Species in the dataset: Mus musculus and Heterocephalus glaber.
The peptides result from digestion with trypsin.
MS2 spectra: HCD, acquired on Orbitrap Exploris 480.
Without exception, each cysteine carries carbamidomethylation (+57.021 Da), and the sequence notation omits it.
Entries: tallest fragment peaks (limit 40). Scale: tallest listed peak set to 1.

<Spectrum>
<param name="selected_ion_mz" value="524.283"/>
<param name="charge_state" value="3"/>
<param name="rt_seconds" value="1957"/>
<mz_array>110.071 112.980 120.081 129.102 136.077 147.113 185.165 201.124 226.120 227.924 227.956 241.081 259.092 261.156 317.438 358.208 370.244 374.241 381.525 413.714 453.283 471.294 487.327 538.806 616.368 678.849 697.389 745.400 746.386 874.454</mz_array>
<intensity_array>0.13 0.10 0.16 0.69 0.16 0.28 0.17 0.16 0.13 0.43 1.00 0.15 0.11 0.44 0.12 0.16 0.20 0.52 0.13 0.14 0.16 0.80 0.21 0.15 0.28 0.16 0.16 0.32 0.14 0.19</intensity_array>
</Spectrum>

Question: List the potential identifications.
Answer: {"GAKLTPEEEEILNK": "99%"}

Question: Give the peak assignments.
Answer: 147.113 -> y1 +K, 261.156 -> y2 +N, 374.241 -> y3 +L, 487.327 -> y4 +I, 616.368 -> y5 +E, 874.454 -> y7 +EE, 370.244 -> b4, 471.294 -> b5 +T, 697.389 -> b7 +PE, 413.714 -> b8(2+) +E, 129.102 -> y1-H2O, 120.081 -> b3-H2O(2+), 453.283 -> b5-H2O, 241.081 -> int EE-H2O, 259.092 -> int EE